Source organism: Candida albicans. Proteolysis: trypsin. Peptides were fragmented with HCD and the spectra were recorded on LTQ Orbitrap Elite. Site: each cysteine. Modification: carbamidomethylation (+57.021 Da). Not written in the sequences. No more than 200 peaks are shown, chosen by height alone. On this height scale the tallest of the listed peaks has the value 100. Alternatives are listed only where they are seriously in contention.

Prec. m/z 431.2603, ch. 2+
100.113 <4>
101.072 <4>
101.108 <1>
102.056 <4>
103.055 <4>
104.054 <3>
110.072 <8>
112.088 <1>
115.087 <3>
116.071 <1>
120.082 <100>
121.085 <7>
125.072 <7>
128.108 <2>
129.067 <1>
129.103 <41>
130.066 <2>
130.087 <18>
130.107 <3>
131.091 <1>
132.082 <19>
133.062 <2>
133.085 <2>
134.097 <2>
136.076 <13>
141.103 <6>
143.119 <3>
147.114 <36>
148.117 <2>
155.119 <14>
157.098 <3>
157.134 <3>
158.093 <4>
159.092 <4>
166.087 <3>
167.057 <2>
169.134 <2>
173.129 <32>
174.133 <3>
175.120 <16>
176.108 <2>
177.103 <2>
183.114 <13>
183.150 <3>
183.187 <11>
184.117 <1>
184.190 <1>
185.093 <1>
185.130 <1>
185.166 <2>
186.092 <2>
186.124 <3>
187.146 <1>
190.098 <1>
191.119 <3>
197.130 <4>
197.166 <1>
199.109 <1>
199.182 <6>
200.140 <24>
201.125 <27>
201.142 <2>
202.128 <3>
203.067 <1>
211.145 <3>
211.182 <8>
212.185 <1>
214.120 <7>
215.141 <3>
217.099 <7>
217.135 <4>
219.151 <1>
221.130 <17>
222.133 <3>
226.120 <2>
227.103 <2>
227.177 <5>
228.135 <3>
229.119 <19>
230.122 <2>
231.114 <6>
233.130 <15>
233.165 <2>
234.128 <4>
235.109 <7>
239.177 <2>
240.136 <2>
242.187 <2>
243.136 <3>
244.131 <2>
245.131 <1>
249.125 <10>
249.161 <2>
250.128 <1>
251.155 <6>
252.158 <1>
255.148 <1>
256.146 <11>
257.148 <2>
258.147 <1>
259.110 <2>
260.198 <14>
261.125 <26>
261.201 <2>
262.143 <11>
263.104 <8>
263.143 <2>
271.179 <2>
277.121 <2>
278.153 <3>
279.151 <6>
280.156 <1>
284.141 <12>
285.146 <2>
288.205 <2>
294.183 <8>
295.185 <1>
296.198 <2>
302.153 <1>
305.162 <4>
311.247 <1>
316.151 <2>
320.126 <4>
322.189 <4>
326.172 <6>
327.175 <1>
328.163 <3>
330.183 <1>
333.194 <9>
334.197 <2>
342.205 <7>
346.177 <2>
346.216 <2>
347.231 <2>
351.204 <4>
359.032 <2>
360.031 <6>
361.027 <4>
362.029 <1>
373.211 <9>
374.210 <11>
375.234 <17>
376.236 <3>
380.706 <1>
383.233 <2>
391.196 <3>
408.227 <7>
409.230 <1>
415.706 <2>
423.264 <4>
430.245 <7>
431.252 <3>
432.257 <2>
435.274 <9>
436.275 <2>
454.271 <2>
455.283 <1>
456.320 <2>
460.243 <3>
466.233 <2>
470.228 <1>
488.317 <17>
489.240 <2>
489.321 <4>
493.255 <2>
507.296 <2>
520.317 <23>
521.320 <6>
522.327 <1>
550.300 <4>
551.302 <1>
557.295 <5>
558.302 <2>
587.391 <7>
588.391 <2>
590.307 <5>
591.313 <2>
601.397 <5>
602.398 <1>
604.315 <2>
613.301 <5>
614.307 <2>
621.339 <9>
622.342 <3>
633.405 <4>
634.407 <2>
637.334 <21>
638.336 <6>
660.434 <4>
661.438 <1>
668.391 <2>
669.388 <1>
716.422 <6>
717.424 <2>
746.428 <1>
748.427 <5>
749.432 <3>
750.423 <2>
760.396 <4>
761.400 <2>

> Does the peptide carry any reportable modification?
No, nothing to report.

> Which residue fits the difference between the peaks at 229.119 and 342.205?
The gap comes to 113.086. The residue that fits is leucine or isoleucine (L/I), residue mass 113.084.

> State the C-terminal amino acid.
Residue: lysine (K).

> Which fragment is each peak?
y1 = 147.114, y2 = 260.198, y3 = 423.264, y4 = 520.317, y5 = 633.405, y6 = 748.427, b2 = 229.119, b3 = 342.205, y1-H2O = 129.103, y1-NH3 = 130.087, y2-H2O = 242.187, a2 = 201.125, imm K = 101.108, imm Y = 136.076, y1-H2O isotope = 130.107, y1-NH3 isotope = 131.091, y1 isotope = 148.117, a2 isotope = 202.128, b2 isotope = 230.122, y2 isotope = 261.201, y4 isotope = 521.320, y4 2nd isotope = 522.327, y5 isotope = 634.407, y6 isotope = 749.432

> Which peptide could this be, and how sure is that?
LDIPYIK
Est. probability: 0.99

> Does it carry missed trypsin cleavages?
No, none.

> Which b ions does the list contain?
b2 and b3.